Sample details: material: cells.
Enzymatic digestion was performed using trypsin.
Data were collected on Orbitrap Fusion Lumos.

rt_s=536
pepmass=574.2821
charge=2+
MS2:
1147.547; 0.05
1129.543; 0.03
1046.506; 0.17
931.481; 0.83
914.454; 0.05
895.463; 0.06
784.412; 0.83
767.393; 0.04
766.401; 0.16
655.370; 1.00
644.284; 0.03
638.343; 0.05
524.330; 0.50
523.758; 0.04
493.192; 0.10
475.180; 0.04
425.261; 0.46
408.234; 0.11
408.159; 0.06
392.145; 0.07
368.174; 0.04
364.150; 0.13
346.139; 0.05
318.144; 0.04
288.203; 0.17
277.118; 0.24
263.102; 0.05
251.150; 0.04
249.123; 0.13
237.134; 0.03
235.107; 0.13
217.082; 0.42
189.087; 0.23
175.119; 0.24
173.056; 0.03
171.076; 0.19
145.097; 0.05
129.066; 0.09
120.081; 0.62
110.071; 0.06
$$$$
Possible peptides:
#1 TDFEMVHLR: 99%
Modified residues: none; Theoretical neutral mass: 1146.5492 Da; Intensity explained: 93%; Bond coverage: 8 of 8; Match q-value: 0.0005; Neutral mass: 1146.550 Da
Marked peaks: {"imm H": 110.071, "imm F": 120.081, "y1": 175.119, "a2": 189.087, "b2": 217.082, "int(DF-CO)": 235.107, "int(VH)": 237.134, "int(FE-CO)": 249.123, "int(HL)": 251.150, "int(DF)": 263.102, "int(FE)": 277.118, "y2": 288.203, "b3-H2O": 346.139, "b3": 364.150, "int(MVH)": 368.174, "int(DFE)": 392.145, "int(FEM)": 408.159, "y3-NH3": 408.234, "y3": 425.261, "b4-H2O": 475.180, "b4": 493.192, "y8^2+": 523.758, "y4": 524.330, "y5-NH3": 638.343, "y5": 655.370, "y6-H2O": 766.401, "y6-NH3": 767.393, "y6": 784.412, "y7-NH3": 914.454, "y7": 931.481, "y8": 1046.506, "p": 1147.547}